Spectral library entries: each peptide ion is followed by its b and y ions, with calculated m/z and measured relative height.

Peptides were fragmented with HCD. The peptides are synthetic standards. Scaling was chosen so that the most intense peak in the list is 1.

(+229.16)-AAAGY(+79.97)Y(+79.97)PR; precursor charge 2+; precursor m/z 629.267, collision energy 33
1) 175.12 0.440 [y1]
2) 272.17 0.390 [y2]
3) 301.21 1.000 [b1]
4) 372.24 0.880 [b2]
5) 443.28 0.720 [b3]
6) 500.30 0.190 [b4]
7) 515.20 0.140 [y3]
8) 743.33 0.420 [b5]
9) 758.23 0.090 [y4]
10) 815.25 0.580 [y5]
11) 886.29 0.570 [y6]
12) 957.33 0.640 [y7]
13) 986.36 0.850 [b6]

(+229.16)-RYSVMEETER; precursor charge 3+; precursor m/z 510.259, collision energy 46
1) 175.12 1.000 [y1]
2) 193.64 0.170 [b1^2]
3) 275.17 0.070 [b2^2]
4) 304.16 0.090 [y2]
5) 318.69 0.160 [b3^2]
6) 368.22 0.090 [b4^2]
7) 386.27 0.060 [b1]
8) 405.21 0.210 [y3]
9) 433.74 0.130 [b5^2]
10) 498.26 0.260 [b6^2]
11) 534.25 0.190 [y4]
12) 562.78 0.080 [b7^2]
13) 636.37 0.060 [b3]
14) 663.29 0.230 [y5]
15) 735.44 0.090 [b4]
16) 794.33 0.210 [y6]
17) 866.48 0.040 [b5]
18) 893.40 0.050 [y7]
19) 980.44 0.040 [y8]
20) 995.52 0.040 [b6]
21) 1143.50 0.050 [y9]

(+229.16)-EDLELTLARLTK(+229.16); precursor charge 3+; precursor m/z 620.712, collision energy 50
1) 359.21 0.200 [b1]
2) 376.28 0.250 [y1]
3) 474.24 1.000 [b2]
4) 477.32 0.290 [y2]
5) 572.88 0.010 [y8^2]
6) 587.32 0.390 [b3]
7) 590.41 0.180 [y3]
8) 635.86 0.010 [b9^2]
9) 693.95 0.010 [y10^2]
10) 716.37 0.840 [b4]
11) 817.55 0.010 [y5]
12) 829.45 0.210 [b5]
13) 930.50 0.090 [b6]
14) 1031.68 0.020 [y7]
15) 1043.58 0.020 [b7]
16) 1114.62 0.020 [b8]
17) 1273.80 0.010 [y9]

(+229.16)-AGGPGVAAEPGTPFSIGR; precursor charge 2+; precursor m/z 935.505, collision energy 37
1) 175.12 0.180 [y1]
2) 232.14 0.090 [y2]
3) 301.21 0.360 [b1]
4) 345.22 0.060 [y3]
5) 358.23 0.250 [b2]
6) 415.25 0.400 [b3]
7) 432.26 0.070 [y4]
8) 512.30 0.040 [b4]
9) 569.32 0.290 [b5]
10) 579.32 0.020 [y5]
11) 668.39 0.400 [b6]
12) 676.38 0.260 [y6]
13) 739.43 0.360 [b7]
14) 777.43 0.040 [y7]
15) 810.47 0.300 [b8]
16) 834.45 0.040 [y8]
17) 931.50 1.000 [y9]
18) 939.51 0.650 [b9]
19) 1036.56 0.010 [b10]
20) 1060.54 0.090 [y10]
21) 1093.58 0.060 [b11]
22) 1131.58 0.150 [y11]
23) 1194.63 0.120 [b12]
24) 1202.62 0.270 [y12]
25) 1301.68 0.050 [y13]
26) 1358.71 0.040 [y14]
27) 1438.75 0.020 [b14]
28) 1455.76 0.140 [y15]
29) 1512.78 0.070 [y16]
30) 1525.78 0.030 [b15]
31) 1569.80 0.160 [y17]

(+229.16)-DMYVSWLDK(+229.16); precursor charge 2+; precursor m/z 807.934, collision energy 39
1) 345.20 0.690 [b1]
2) 376.28 1.000 [y1]
3) 476.24 0.480 [b2]
4) 491.30 0.260 [y2]
5) 604.39 0.210 [y3]
6) 639.30 0.620 [b3]
7) 738.37 0.320 [b4]
8) 790.47 0.130 [y4]
9) 825.40 0.240 [b5]
10) 877.50 0.250 [y5]
11) 976.57 0.080 [y6]
12) 1011.48 0.060 [b6]
13) 1124.56 0.040 [b7]
14) 1139.63 0.050 [y7]
15) 1239.59 0.100 [b8]
16) 1270.67 0.030 [y8]

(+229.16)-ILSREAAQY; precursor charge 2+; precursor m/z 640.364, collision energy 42
1) 182.08 0.432 [y1]
2) 310.14 0.114 [y2]
3) 343.25 1.000 [b1]
4) 350.24 0.364 [b4^2]
5) 381.18 0.045 [y3]
6) 414.76 0.250 [b5^2]
7) 450.28 0.227 [b6^2]
8) 456.34 0.864 [b2]
9) 469.24 0.250 [y8^2]
10) 485.80 0.250 [b7^2]
11) 543.37 0.500 [b3]
12) 549.83 0.273 [b8^2]
13) 737.36 0.114 [y6]
14) 824.39 0.273 [y7]
15) 828.51 0.068 [b5]
16) 899.55 0.091 [b6]
17) 937.47 0.773 [y8]
18) 970.59 0.114 [b7]

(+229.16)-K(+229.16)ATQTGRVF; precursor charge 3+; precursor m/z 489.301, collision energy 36
1) 166.09 0.476 [y1]
2) 265.15 0.214 [y2]
3) 294.22 0.381 [b1^2]
4) 329.74 0.191 [b2^2]
5) 380.26 0.476 [b3^2]
6) 444.29 0.762 [b4^2]
7) 478.28 0.143 [y4]
8) 494.81 0.572 [b5^2]
9) 523.32 1.000 [b6^2]
10) 579.32 0.357 [y5]
11) 601.37 0.095 [b7^2]
12) 707.38 0.333 [y6]
13) 808.43 0.452 [y7]
14) 879.47 0.762 [y8]

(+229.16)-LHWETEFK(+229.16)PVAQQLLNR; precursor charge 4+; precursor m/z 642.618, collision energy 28
1) 175.12 0.030 [y1]
2) 333.70 0.090 [b3^2]
3) 343.25 0.030 [b1]
4) 398.22 0.280 [b4^2]
5) 402.25 0.080 [y3]
6) 448.75 0.050 [b5^2]
7) 480.31 0.240 [b2]
8) 510.62 0.400 [b8^3]
9) 513.27 0.100 [b6^2]
10) 515.33 0.070 [y4]
11) 519.81 0.080 [y9^2]
12) 576.00 0.040 [b10^3]
13) 586.80 0.020 [b7^2]
14) 591.68 0.020 [y13^3]
15) 599.67 0.050 [b11^3]
16) 642.36 1.000 [b12^3]
17) 666.39 0.040 [b3]
18) 685.05 0.040 [b13^3]
19) 696.72 0.020 [y15^3]
20) 698.44 0.060 [y10^2]
21) 722.74 0.020 [b14^3]
22) 765.43 0.190 [b8^2]
23) 771.45 0.040 [y6]
24) 771.97 0.150 [y11^2]
25) 836.49 0.110 [y12^2]
26) 842.48 0.070 [y7]
27) 863.49 0.020 [b10^2]
28) 887.01 0.280 [y13^2]
29) 899.01 0.030 [b11^2]
30) 951.54 0.090 [y14^2]
31) 963.04 0.030 [b12^2]
32) 1038.61 0.110 [y9]
33) 1044.58 0.010 [y15^2]

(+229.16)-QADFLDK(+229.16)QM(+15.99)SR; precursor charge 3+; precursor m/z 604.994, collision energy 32
1) 175.12 0.167 [y1]
2) 358.23 0.167 [b1]
3) 447.76 0.833 [y5^2]
4) 544.29 1.000 [b3]
5) 635.34 0.667 [y8^2]
6) 638.87 0.333 [b7^2]
7) 691.36 0.167 [b4]
8) 702.90 0.333 [b8^2]
9) 819.93 0.167 [b10^2]
10) 919.47 0.500 [b6]

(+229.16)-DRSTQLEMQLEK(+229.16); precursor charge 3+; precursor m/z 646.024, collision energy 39
1) 251.15 0.120 [b2^2]
2) 345.20 0.250 [b1]
3) 376.28 1.000 [y1]
4) 409.22 0.300 [b5^2]
5) 465.76 0.160 [b6^2]
6) 505.32 0.700 [y2]
7) 530.29 0.910 [b7^2]
8) 595.81 0.310 [b8^2]
9) 618.40 0.670 [y3]
10) 659.83 0.580 [b9^2]
11) 716.38 0.110 [b10^2]
12) 746.46 0.290 [y4]
13) 817.44 0.130 [b5]
14) 877.50 0.190 [y5]
15) 930.52 0.090 [b6]
16) 1006.54 0.120 [y6]
17) 1059.56 0.210 [b7]

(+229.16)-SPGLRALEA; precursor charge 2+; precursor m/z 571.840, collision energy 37
1) 219.10 0.070 [y2]
2) 317.20 1.000 [b1]
3) 332.18 0.040 [y3]
4) 370.73 0.580 [b5^2]
5) 403.22 0.010 [y4]
6) 406.25 0.150 [b6^2]
7) 413.74 0.060 [y8^2]
8) 462.80 0.200 [b7^2]
9) 471.28 0.350 [b3]
10) 527.32 0.860 [b8^2]
11) 559.32 0.070 [y5]
12) 584.36 0.300 [b4]
13) 672.40 0.030 [y6]
14) 729.43 0.070 [y7]
15) 826.48 0.890 [y8]

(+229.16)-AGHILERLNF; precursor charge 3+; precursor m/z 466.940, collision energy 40
1) 120.08 0.210 [imm. F]
2) 166.09 0.060 [y1]
3) 248.15 0.280 [b3^2]
4) 280.13 0.020 [y2]
5) 301.21 0.210 [b1]
6) 304.69 0.050 [b4^2]
7) 358.23 1.000 [b2]
8) 361.23 0.030 [b5^2]
9) 425.75 0.020 [b6^2]
10) 495.29 1.000 [b3]
11) 503.80 0.040 [b7^2]
12) 549.31 0.070 [y4]
13) 608.37 0.060 [b4]
14) 617.37 0.010 [b9^2]
15) 678.36 0.170 [y5]
16) 791.44 0.380 [y6]
17) 904.53 0.080 [y7]

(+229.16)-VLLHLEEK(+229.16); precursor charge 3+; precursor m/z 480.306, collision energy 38
1) 329.24 0.160 [b1]
2) 346.74 0.230 [b4^2]
3) 376.28 0.180 [y1]
4) 403.28 0.020 [b5^2]
5) 442.32 0.540 [b2]
6) 442.76 0.040 [y5^2]
7) 467.80 0.030 [b6^2]
8) 505.32 0.260 [y2]
9) 555.41 1.000 [b3]
10) 634.36 0.420 [y3]
11) 692.47 0.090 [b4]
12) 747.45 0.230 [y4]
13) 884.50 0.020 [y5]

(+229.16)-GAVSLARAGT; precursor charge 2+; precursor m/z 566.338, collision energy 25
1) 120.07 0.040 [y1]
2) 177.09 0.070 [y2]
3) 287.19 0.150 [b1]
4) 358.23 0.250 [b2]
5) 404.23 0.060 [y4]
6) 442.78 1.000 [b7^2]
7) 457.30 0.360 [b3]
8) 475.26 0.090 [y5]
9) 478.30 0.180 [b8^2]
10) 506.81 0.390 [b9^2]
11) 544.33 0.660 [b4]
12) 588.35 0.070 [y6]
13) 657.41 0.200 [b5]
14) 675.38 0.230 [y7]
15) 728.45 0.160 [b6]
16) 774.45 0.110 [y8]
17) 845.48 0.060 [y9]